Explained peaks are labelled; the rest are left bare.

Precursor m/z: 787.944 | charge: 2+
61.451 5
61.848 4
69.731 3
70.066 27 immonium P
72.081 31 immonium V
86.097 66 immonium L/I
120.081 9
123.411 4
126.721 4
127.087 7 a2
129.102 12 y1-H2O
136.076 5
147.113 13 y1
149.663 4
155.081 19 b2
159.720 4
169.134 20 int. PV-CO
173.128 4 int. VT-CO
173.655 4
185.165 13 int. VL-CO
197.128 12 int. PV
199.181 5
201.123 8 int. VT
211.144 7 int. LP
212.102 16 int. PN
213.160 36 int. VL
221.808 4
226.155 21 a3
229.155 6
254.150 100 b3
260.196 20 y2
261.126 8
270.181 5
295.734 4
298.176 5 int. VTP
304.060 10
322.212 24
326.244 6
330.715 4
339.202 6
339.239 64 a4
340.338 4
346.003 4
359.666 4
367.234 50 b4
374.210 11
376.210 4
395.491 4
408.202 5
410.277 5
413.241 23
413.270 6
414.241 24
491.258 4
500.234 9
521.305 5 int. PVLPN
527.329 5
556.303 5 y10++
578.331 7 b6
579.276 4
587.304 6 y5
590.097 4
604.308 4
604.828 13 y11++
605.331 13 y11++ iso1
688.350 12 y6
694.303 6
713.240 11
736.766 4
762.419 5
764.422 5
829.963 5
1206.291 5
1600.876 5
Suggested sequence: GPVLPNPLVTPDDIK
Probability correct: 99%
PTMs: none; Formula: C72H119N17O22; Calculated monoisotopic mass: 1573.8716 Da; Matched intensity: 67%; Cleavages seen: 9 of 14; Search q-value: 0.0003; Protein match: Uroporphyrinogen decarboxylase (CNAG_06799, J9VHZ0); Residues: 114-128; Species: Cryptococcus neoformans; Observed mass: 1573.873 Da; Order not fixed by the main ion series: G1-P2, P7-V9, P11-D13

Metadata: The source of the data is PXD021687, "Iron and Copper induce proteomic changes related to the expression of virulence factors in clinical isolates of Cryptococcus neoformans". Organism of origin: Cryptococcus neoformans VNI. Sample details: strain: clinical isolate 2807 (VNI); material: cytoplasmic protein extract of yeast cells; medium: minimal medium. Proteolytic enzyme: trypsin. Mass spectrometer: Q Exactive HF.